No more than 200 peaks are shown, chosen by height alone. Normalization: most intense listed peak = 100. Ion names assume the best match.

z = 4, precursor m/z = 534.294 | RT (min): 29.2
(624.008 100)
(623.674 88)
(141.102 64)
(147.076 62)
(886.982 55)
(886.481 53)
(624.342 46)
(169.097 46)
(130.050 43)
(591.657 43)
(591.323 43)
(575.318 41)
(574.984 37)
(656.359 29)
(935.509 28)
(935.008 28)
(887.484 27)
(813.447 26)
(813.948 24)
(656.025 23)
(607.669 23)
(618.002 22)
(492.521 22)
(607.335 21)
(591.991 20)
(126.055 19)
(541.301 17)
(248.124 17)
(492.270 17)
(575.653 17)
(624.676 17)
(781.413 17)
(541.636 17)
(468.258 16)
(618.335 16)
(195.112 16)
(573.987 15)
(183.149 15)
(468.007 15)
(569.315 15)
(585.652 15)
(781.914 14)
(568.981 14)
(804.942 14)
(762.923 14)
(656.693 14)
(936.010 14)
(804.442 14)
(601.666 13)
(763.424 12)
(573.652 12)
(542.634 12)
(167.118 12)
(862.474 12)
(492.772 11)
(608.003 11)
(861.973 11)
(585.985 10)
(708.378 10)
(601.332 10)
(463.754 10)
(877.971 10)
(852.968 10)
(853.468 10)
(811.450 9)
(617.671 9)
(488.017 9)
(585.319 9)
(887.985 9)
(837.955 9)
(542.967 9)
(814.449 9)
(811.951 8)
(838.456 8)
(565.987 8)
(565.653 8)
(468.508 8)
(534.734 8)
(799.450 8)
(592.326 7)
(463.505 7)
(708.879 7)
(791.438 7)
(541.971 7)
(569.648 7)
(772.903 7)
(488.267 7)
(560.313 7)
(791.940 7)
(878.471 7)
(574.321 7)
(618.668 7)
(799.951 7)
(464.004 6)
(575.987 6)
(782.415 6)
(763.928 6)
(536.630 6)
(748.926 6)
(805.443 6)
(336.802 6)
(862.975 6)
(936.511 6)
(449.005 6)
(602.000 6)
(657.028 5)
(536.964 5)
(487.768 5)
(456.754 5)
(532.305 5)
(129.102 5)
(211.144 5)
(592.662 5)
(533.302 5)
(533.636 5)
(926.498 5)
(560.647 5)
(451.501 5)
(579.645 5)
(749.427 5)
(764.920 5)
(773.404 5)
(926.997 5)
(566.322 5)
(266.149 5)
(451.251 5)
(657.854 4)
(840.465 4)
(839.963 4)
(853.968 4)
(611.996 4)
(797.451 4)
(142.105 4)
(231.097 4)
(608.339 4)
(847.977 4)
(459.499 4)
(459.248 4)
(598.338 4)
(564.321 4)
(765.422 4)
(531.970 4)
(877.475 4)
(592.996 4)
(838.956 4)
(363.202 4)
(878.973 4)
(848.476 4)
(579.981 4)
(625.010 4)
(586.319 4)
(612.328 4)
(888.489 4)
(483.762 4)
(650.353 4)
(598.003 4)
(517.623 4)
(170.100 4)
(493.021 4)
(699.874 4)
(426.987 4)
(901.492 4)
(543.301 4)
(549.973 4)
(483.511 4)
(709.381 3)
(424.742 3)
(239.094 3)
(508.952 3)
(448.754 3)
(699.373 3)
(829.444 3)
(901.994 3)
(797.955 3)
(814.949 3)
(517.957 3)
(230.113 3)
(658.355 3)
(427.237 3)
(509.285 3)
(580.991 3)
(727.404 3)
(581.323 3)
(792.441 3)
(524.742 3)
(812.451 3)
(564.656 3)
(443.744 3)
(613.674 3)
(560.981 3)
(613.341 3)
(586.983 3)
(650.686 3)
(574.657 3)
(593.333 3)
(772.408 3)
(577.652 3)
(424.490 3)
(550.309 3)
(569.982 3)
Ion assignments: 147.076 [y1 +Q], 248.124 [y2 +T], 781.413 [y16^2+], 837.955 [y17^2+ +I], 886.481 [y18^2+ +P], 591.323 [y18^3+], 935.008 [y19^2+ +P], 623.674 [y19^3+], 468.007 [y19^4+], 656.025 [y20^3+ +P], 169.097 [b2 +PA], 266.149 [b3 +P], 363.202 [b4 +P], 492.270 [b15^3+], 130.050 [y1-NH3], 230.113 [y2-H2O], 231.097 [y2-NH3], 448.754 [y9-NH3^2+], 772.408 [y16-H2O^2+], 772.903 [y16-NH3^2+], 829.444 [y17-NH3^2+], 877.475 [y18-H2O^2+], 877.971 [y18-NH3^2+], 926.498 [y19-NH3^2+], 141.102 [a2], 167.118 [internal PP-CO], 183.149 [internal PI-CO], 195.112 [internal PP], 211.144 [internal PI], 142.105 [a2 iso1], 170.100 [b2 iso1], 468.258 [y19^4+ iso1], 468.508 [y19^4+ iso2], 591.657 [y18^3+ iso1], 591.991 [y18^3+ iso2], 592.326 [y18^3+ iso3], 624.008 [y19^3+ iso1], 624.342 [y19^3+ iso2], 624.676 [y19^3+ iso3], 656.359 [y20^3+ iso1], 656.693 [y20^3+ iso2], 657.028 [y20^3+ iso3], 773.404 [y16-NH3^2+ iso1], 781.914 [y16^2+ iso1], 782.415 [y16^2+ iso2], 838.456 [y17^2+ iso1], 838.956 [y17^2+ iso2], 878.471 [y18-NH3^2+ iso1], 878.973 [y18-NH3^2+ iso2], 886.982 [y18^2+ iso1], 887.484 [y18^2+ iso2], 887.985 [y18^2+ iso3], 926.997 [y19-NH3^2+ iso1], 935.509 [y19^2+ iso1], 936.010 [y19^2+ iso2], 936.511 [y19^2+ iso3]
Leading candidate: PAPPPISGGGYRARPAKAAATQ, 90%
Monoisotopic mass: 2133.1443 Da
Share of listed intensity explained: 51%
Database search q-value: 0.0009
Protein's organism: Homo sapiens
Observed mass: 2133.147 Da

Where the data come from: The sample material stems from Homo sapiens. The sample: material: tumor tissue; clinical group: clear cell renal cell carcinoma; extract: HLA class II peptides (Tü39 and L243 immunoprecipitation). Was there a digestion step? No, the peptides were measured without protease treatment. Instrument and fragmentation method: LTQ Orbitrap, HCD.